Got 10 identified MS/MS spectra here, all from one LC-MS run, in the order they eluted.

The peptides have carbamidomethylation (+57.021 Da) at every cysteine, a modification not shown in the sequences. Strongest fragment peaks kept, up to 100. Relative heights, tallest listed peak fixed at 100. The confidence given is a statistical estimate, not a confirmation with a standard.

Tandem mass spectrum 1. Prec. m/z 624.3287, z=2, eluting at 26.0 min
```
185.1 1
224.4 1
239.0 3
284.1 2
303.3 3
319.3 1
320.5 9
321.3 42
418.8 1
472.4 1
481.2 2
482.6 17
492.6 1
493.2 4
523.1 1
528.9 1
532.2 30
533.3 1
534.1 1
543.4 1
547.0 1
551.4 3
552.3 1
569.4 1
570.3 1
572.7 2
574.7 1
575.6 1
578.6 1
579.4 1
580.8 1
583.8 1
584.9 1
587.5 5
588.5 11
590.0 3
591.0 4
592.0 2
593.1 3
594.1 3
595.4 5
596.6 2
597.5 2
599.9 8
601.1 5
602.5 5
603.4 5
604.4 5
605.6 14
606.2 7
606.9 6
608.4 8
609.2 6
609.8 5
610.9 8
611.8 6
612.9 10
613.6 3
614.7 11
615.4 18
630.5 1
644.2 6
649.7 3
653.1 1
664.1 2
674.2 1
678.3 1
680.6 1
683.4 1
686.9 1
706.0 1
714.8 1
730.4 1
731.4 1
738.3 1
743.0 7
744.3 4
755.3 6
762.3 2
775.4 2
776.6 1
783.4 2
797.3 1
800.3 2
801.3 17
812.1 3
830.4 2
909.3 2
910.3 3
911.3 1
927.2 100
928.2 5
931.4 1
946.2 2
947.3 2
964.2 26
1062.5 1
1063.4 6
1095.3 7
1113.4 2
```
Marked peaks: 284.1 b3, 303.3 y3-H2O, 321.3 y3, 482.6 y9++, 493.2 y5, 532.2 y10++, 615.4 prec-H2O++, 744.3 y7, 755.3 b7, 801.3 y8, 812.1 b8, 909.3 b9-H2O, 910.3 b9-NH3, 911.3 b9-NH3 M+1, 927.2 b9, 928.2 b9 M+1, 964.2 y9, 1063.4 y10, 1095.3 b11
Candidate sequences: {"ALVYGNHGDPAK(+6)": "99%"}

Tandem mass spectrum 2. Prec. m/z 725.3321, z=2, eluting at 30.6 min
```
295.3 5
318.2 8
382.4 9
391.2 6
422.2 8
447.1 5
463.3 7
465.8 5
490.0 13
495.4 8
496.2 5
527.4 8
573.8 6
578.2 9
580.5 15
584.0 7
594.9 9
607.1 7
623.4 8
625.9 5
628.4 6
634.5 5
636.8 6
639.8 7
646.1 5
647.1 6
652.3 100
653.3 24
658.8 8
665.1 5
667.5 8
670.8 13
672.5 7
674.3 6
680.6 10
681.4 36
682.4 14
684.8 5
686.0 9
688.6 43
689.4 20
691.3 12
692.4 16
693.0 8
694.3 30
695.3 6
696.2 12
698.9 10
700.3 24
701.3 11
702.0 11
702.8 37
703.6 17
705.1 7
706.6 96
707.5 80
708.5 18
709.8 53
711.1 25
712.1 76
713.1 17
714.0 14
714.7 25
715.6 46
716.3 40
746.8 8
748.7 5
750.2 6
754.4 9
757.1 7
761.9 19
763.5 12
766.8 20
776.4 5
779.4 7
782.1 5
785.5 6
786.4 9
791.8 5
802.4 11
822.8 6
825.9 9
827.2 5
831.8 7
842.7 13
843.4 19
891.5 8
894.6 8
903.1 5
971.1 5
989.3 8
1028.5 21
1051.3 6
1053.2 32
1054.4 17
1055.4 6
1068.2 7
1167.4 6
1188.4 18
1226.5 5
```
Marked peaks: 295.3 y3, 382.4 y4, 422.2 b3, 495.4 y5, 594.9 y11++, 607.1 b5, 623.4 y6, 647.1 b6-NH3, 716.3 prec-H2O++, 786.4 y7, 827.2 b7, 843.4 y8, 1028.5 y10, 1051.3 b9-NH3, 1188.4 y11, 1226.5 b11
Candidate sequences: {"CTCGQGYQLSAAK(+6)": "90%"}

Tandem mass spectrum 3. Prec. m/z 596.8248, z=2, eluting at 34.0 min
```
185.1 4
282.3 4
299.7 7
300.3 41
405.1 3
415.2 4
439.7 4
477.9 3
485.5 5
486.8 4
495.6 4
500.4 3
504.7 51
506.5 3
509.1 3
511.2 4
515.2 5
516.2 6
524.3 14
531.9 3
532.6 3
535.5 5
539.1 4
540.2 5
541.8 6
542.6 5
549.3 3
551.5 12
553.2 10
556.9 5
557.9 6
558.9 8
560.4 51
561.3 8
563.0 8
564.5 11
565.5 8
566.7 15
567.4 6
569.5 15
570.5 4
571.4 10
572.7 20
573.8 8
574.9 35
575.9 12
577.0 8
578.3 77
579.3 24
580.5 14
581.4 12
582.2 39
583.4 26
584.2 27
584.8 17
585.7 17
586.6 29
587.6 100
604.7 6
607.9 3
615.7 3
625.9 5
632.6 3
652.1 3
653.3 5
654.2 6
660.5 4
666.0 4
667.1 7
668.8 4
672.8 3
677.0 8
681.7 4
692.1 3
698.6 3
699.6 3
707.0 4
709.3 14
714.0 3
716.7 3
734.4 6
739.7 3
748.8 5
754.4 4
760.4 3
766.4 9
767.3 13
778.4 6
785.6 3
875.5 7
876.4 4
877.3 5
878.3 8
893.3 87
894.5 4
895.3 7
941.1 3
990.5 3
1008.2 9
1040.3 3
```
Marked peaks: 185.1 b2, 300.3 y2, 415.2 y3, 504.7 y8++, 516.2 y4, 540.2 b5, 587.6 prec-H2O++, 653.3 y5, 760.4 b7-H2O, 767.3 y6, 778.4 b7, 877.3 y7-H2O, 878.3 y7-NH3, 893.3 b8, 895.3 y7, 990.5 y8-H2O, 1008.2 y8, 1040.3 b9
Candidate sequences: {"AILQNHTDFK(+6)": "99%"}

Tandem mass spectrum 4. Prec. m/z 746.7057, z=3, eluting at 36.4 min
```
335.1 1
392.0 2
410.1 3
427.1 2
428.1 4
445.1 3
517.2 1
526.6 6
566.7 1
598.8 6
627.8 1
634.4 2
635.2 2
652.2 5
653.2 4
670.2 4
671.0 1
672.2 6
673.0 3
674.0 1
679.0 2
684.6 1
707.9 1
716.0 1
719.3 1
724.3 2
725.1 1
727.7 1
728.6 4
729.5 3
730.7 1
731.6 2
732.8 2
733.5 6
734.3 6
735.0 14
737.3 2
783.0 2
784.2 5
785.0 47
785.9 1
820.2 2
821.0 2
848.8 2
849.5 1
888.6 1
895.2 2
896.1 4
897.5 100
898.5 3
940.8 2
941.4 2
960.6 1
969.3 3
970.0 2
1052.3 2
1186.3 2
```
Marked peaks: 427.1 b5-H2O, 428.1 b5-NH3, 445.1 b5, 598.8 y21+++, 652.2 b8-H2O, 670.2 b8, 671.0 b8 M+1, 672.2 y15++, 785.0 y18++, 848.8 y20++, 897.5 y21++, 969.3 y23++, 1052.3 y12
Candidate sequences: {"GENGSPGAPGAPGHPGPPGPVGPSGK(+6)": "90%"}

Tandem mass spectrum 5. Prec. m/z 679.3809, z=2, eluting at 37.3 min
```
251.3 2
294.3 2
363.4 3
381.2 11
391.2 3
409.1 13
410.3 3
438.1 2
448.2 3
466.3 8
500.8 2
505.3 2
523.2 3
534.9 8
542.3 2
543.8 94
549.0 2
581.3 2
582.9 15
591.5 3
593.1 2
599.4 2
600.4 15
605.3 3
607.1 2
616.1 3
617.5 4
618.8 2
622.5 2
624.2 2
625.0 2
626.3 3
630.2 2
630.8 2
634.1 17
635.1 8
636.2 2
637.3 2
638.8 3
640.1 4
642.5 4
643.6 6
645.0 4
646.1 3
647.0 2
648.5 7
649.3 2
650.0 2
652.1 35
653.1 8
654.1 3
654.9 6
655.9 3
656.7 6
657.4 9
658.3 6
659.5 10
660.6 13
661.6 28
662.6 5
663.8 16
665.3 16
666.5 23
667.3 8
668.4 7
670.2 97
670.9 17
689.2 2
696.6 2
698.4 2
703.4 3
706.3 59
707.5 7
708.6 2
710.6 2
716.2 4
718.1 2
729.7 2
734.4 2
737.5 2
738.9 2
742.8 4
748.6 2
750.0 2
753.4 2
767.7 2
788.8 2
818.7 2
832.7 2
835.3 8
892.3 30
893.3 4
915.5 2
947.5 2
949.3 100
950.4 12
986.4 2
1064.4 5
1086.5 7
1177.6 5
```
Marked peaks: 409.1 b4, 410.3 b4 M+1, 523.2 b6, 543.8 y10++, 600.4 y11++, 624.2 a7, 634.1 b7-H2O, 635.1 b7-H2O M+1, 643.6 y12++, 652.1 b7, 653.1 b7 M+1, 670.2 prec-H2O++, 706.3 y6, 707.5 y6 M+1, 835.3 y7, 892.3 y8, 893.3 y8 M+1, 949.3 y9, 950.4 y9 M+1, 1064.4 b11, 1086.5 y10, 1177.6 b12
Candidate sequences: {"ASLHGGEPTTIIR(+6)": "99%"}

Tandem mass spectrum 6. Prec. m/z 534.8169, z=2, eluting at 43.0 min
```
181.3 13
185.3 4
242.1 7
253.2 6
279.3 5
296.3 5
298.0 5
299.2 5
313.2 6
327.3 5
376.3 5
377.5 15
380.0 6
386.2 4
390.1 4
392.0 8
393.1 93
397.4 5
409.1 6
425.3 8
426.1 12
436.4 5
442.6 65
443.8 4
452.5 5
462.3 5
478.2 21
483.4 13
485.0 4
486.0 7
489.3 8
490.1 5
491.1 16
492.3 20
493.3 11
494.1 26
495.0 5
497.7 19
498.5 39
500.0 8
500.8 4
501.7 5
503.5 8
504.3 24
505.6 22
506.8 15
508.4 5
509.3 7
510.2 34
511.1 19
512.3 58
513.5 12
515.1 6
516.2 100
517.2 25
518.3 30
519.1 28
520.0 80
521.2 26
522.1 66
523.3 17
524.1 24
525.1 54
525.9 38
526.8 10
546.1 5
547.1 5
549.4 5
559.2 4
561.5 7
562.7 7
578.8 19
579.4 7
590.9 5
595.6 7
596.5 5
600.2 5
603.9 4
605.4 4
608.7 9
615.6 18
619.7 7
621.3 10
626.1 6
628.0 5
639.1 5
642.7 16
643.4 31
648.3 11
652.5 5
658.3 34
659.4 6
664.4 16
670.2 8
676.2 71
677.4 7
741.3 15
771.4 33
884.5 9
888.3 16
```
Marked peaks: 181.3 y1, 296.3 y2, 298.0 b3, 393.1 y3, 409.1 b4-NH3, 426.1 b4, 442.6 y7++, 478.2 y8++, 521.2 b5-H2O, 643.4 y5, 658.3 b6-H2O, 676.2 b6, 677.4 b6 M+1, 771.4 y6, 884.5 y7, 888.3 b8
Candidate sequences: {"LALQLHPDR(+6)": "99%"}

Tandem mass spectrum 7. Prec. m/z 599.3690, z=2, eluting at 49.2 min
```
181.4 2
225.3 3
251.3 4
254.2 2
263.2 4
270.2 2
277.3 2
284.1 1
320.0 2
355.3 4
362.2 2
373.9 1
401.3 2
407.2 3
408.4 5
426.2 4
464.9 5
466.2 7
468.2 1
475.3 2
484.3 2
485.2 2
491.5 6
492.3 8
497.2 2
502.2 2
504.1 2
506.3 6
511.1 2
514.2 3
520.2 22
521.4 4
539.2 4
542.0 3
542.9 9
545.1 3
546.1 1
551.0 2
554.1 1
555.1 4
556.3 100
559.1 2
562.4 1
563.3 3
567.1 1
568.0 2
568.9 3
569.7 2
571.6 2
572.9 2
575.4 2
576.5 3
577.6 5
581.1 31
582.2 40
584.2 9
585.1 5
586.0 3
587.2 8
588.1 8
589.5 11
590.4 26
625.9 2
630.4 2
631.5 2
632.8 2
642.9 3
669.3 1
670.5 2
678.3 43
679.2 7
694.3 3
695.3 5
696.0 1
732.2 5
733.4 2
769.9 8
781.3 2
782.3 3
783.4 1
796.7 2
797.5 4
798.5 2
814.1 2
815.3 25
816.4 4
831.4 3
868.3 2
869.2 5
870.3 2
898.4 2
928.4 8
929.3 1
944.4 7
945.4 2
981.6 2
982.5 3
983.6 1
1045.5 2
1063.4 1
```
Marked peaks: 466.2 y4, 520.2 b5, 521.4 b5 M+1, 542.9 y10++, 563.3 y5-H2O, 581.1 y5, 590.4 prec-H2O++, 678.3 y6, 679.2 y6 M+1, 732.2 b7, 733.4 b7 M+1, 815.3 y7, 816.4 y7 M+1, 831.4 b8, 928.4 y8, 929.3 y8 M+1, 944.4 b9, 945.4 b9 M+1, 1045.5 b10
Candidate sequences: {"LGVLHPDVITK(+6)": "99%"}

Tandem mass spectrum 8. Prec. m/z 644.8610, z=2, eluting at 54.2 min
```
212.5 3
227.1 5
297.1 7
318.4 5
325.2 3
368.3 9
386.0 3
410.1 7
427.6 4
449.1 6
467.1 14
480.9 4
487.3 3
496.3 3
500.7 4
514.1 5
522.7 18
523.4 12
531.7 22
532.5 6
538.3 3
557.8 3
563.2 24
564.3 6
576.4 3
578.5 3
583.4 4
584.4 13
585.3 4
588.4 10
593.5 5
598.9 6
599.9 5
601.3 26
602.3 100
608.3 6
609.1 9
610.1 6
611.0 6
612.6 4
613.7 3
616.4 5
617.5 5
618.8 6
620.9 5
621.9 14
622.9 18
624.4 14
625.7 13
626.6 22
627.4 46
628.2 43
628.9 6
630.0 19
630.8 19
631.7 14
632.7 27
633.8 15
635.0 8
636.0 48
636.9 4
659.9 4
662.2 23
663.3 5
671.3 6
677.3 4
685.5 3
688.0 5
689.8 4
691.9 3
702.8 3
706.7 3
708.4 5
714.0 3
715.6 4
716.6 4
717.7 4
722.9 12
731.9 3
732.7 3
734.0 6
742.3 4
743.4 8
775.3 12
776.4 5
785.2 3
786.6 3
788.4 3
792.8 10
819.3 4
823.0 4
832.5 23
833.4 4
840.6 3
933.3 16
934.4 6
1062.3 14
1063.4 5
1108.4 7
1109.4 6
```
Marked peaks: 227.1 b2, 449.1 y3, 467.1 y8++, 514.1 b5, 531.7 y9++, 563.2 y4, 564.3 y4 M+1, 588.4 y10++, 609.1 b6-H2O, 627.4 b6, 636.0 prec-H2O++, 662.2 y5, 663.3 y5 M+1, 708.4 b7-H2O, 775.3 y6, 776.4 y6 M+1, 832.5 y7, 833.4 y7 M+1, 933.3 y8, 934.4 y8 M+1, 1062.3 y9, 1063.4 y9 M+1, 1108.4 b10
Candidate sequences: {"LLETGLVNMHR(+6)": "99%"}

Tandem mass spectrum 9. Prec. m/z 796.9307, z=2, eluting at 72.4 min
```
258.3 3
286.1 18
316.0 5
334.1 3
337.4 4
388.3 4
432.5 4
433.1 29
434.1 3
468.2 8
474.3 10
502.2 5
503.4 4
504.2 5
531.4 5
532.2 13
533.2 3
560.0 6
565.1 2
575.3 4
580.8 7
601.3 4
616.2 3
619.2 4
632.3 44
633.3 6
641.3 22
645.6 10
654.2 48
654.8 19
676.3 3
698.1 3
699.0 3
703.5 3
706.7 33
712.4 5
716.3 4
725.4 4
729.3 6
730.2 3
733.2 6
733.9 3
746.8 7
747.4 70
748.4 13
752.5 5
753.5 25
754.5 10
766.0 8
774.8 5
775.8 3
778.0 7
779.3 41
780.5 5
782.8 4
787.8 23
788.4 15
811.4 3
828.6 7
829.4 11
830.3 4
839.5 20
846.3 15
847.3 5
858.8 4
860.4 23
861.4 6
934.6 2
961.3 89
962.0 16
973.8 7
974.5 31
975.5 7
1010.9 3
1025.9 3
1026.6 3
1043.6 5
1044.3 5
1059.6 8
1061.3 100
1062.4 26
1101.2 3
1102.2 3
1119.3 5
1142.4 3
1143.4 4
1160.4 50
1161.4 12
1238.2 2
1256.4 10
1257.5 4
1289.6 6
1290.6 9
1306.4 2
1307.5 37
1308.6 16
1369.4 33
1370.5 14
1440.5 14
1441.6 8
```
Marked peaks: 286.1 b2, 433.1 b3, 434.1 b3 M+1, 474.3 y4, 504.2 a4, 532.2 b4, 533.2 b4 M+1, 575.3 y5, 601.3 b5-H2O, 619.2 b5, 632.3 y6, 633.3 y6 M+1, 654.2 y12++, 716.3 b6-NH3, 729.3 y7-H2O, 733.2 b6, 747.4 y7, 748.4 y7 M+1, 787.8 prec-H2O++, 829.4 b7-NH3, 830.3 b7-NH3 M+1, 846.3 b7, 847.3 b7 M+1, 860.4 y8, 861.4 y8 M+1, 961.3 b8, 974.5 y9, 975.5 y9 M+1, 1043.6 y10-H2O, 1061.3 y10, 1062.4 y10 M+1, 1119.3 b10, 1142.4 y11-H2O, 1160.4 y11, 1161.4 y11 M+1, 1256.4 b11, 1257.5 b11 M+1, 1289.6 y12-H2O, 1290.6 y12-NH3, 1307.5 y12, 1308.6 y12 M+1, 1369.4 b12, 1370.5 b12 M+1, 1440.5 b13, 1441.6 b13 M+1
Candidate sequences: {"VWFVSNIDGTHIAK(+6)": "99%"}

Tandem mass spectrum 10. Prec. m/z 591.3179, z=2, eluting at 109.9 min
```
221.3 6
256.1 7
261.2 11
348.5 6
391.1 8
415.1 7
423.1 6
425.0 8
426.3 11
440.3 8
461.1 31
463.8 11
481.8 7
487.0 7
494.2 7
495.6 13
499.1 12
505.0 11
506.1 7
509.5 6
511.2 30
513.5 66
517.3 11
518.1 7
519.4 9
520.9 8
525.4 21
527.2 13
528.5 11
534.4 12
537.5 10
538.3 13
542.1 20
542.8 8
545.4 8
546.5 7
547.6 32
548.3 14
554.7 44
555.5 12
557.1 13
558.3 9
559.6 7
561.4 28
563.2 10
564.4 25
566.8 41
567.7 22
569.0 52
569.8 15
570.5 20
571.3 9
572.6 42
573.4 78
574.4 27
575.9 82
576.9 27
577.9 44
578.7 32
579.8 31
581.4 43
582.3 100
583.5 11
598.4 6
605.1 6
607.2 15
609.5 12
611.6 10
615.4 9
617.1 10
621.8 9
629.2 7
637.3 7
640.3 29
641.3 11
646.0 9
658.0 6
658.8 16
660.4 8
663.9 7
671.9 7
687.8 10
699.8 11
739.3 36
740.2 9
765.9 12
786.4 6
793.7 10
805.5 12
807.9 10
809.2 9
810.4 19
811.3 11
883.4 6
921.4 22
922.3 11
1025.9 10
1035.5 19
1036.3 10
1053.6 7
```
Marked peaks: 261.2 y2, 494.2 y4-NH3, 511.2 y4, 513.5 y9++, 542.1 b6, 582.3 prec-H2O++, 640.3 y5, 641.3 y5 M+1, 739.3 y6, 740.2 y6 M+1, 810.4 y7, 811.3 y7 M+1, 921.4 b9, 922.3 b9 M+1, 1035.5 b10, 1036.3 b10 M+1
Candidate sequences: {"GVSQAVEHINK": "90%"}

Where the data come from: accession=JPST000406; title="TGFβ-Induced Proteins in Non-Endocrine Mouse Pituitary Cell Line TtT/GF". Sample from Mus musculus. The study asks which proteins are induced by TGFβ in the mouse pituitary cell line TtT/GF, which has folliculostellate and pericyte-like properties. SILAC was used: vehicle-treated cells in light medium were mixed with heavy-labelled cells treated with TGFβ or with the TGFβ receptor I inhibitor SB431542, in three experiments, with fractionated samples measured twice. The sample: strain: TtT/GF; material: cultured cells; silac mix: vehicle (light) and TGFβ (heavy); fraction: fraction 16. Proteins were subjected to digestion with trypsin. Which instrument? LTQ Orbitrap. The fragment scans are low resolution (about ±0.5 m/z).